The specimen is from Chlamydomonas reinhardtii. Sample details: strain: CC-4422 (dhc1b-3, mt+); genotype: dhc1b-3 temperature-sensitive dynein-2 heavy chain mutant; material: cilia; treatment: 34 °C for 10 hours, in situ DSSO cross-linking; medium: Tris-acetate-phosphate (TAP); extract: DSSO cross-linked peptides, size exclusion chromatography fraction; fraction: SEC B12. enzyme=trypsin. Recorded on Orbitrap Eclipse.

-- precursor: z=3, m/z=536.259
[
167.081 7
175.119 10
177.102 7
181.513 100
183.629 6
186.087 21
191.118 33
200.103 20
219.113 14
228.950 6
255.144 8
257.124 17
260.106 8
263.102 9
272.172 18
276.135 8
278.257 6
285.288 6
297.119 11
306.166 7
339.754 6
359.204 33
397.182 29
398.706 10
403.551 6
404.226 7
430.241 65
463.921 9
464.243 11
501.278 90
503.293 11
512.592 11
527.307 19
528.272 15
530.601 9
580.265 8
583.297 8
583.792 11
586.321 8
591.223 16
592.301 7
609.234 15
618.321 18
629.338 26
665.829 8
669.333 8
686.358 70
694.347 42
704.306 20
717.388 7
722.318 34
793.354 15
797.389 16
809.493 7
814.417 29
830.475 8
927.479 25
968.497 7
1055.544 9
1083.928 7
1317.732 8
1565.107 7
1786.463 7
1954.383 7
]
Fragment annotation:
175.12 → y1 +R
272.17 → y2 +P
359.20 → y3 +S
430.24 → y4 +A
501.28 → y5 +A
629.34 → y6 +Q
686.36 → y7 +G
814.42 → y8 +Q
260.11 → b2 +QM
609.23 → b5 +FDS
722.32 → b6 +L
793.35 → b7 +A
255.14 → y2-17
306.17 → y6-18^2
669.33 → y7-17
797.39 → y8-17
398.71 → y8-18^2
665.83 → y13-17^2
591.22 → b5-18
704.31 → b6-18
186.09 → int QG
200.10 → int AQ
257.12 → int AQG
263.10 → int FD
Top candidate: QMFDSLAQGQAASPR 99%
Modified residues: none | Theoretical neutral mass: 1605.7569 Da | Share of listed intensity explained: 52% | Backbone bonds with an ion: 11 of 14 | Order taken from the database: Q1-M2, F3-S5